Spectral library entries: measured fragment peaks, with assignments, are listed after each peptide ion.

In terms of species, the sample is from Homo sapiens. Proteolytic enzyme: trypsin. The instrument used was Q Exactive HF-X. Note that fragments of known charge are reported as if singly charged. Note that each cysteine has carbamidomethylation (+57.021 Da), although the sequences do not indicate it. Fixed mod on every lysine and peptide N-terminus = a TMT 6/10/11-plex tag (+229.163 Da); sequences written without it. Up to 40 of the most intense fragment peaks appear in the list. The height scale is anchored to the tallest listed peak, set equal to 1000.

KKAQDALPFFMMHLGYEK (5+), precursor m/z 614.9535
> 104.053 : 129 = M immonium
> 110.072 : 465 = H immonium
> 120.081 : 278 = F immonium
> 136.076 : 56 = Y immonium
> 199.181 : 40
> 217.134 : 66 = PF-CO internal
> 223.156 : 30 = HL-CO internal
> 230.171 : 215 = tag ion
> 245.129 : 75 = PF internal
> 251.151 : 42 = HL internal
> 269.108 : 26 = MH internal
> 376.277 : 134 = y(1)
> 392.198 : 85 = PFF internal
> 505.320 : 81 = y(2)
> 650.393 : 28
> 668.384 : 62 = y(3)
> 676.409 : 37
> 725.405 : 356 = y(4)
> 838.490 : 147 = y(5)
> 975.549 : 101 = y(6)
> 1101.688 : 98
> 1126.659 : 24
> 1186.828 : 44
> 1211.716 : 34
> 1229.730 : 54
> 1258.812 : 1000 = b(5)
> 1301.857 : 41 = a(6)
> 1329.850 : 452 = b(6)
> 1414.939 : 173 = a(7)
> 1442.934 : 699 = b(7)
> 1470.946 : 44
> 1539.988 : 171 = b(8)
> 1659.062 : 98 = a(9)
> 1678.995 : 24
> 1687.057 : 499 = b(9)
> 1806.131 : 99 = a(10)
> 1834.126 : 195 = b(10)
> 1936.172 : 34
> 1966.171 : 43
> 2955.681 : 24
Confidence: near certain, 99%

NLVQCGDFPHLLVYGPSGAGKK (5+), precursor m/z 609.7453
> 101.071 : 134 = Q immonium
> 110.071 : 180 = H immonium
> 120.081 : 212 = F immonium
> 133.043 : 79 = C(cam) immonium
> 136.076 : 471 = Y immonium
> 207.125 : 175 = PH-CO internal
> 230.171 : 334 = tag ion
> 235.120 : 283 = PH internal
> 251.149 : 74 = HL internal
> 333.087 : 104 = CGD internal
> 344.214 : 440 = b(1)
> 348.204 : 81 = PHL internal
> 376.276 : 156 = y(1)
> 429.303 : 184 = a(2)
> 457.299 : 871 = b(2)
> 528.372 : 76 = a(3)
> 556.367 : 520 = b(3)
> 684.426 : 171 = b(4)
> 790.557 : 270 = y(3)
> 861.594 : 154 = y(4)
> 918.616 : 646 = y(5)
> 987.637 : 87 = y(6)-H2O
> 1005.648 : 1000 = y(6)
> 1015.632 : 119
> 1016.506 : 226 = b(7)
> 1102.701 : 653 = y(7)
> 1159.723 : 619 = y(8)
> 1163.575 : 201 = b(8)
> 1322.787 : 415 = y(9)
> 1369.693 : 211 = a(10)
> 1380.662 : 77 = b(10)-NH3
> 1397.687 : 583 = b(10)
> 1421.855 : 181 = y(10)
> 1482.777 : 125 = a(11)
> 1510.771 : 278 = b(11)
> 1534.940 : 172 = y(11)
> 1623.856 : 234 = b(12)
> 1648.024 : 69 = y(12)
> 1722.925 : 87 = b(13)
> 1828.117 : 398
Confidence: near certain, 99%

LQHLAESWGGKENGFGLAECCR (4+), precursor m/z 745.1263
> 101.071 : 64 = Q immonium
> 110.072 : 562 = H immonium
> 120.081 : 89 = F immonium
> 133.043 : 63 = C(cam) immonium
> 136.076 : 96
> 159.092 : 152 = W immonium
> 175.119 : 160 = y(1)
> 230.171 : 377 = tag ion
> 288.204 : 55
> 343.255 : 136 = b(1)
> 471.314 : 582 = b(2)
> 495.181 : 78 = y(3)
> 580.379 : 346 = a(3)
> 608.374 : 1000 = b(3)
> 693.463 : 90 = a(4)
> 695.261 : 102 = y(5)
> 721.458 : 304 = b(4)
> 792.495 : 211 = b(5)
> 865.367 : 93 = y(7)
> 911.566 : 45
> 921.539 : 117 = b(6)
> 1008.570 : 65 = b(7)
> 1125.697 : 161
> 1240.725 : 93
> 1353.809 : 86
> 1591.902 : 49
> 1600.948 : 92
> 1726.826 : 55 = y(13)
> 1769.957 : 54
> 1784.844 : 179
> 1970.927 : 89
> 2057.961 : 116
> 2187.003 : 70
> 2258.044 : 99
> 2416.406 : 126
> 2460.448 : 153
> 2487.440 : 177
> 2573.532 : 121
> 2600.527 : 203
> 2699.594 : 103
Confidence: near certain, 99%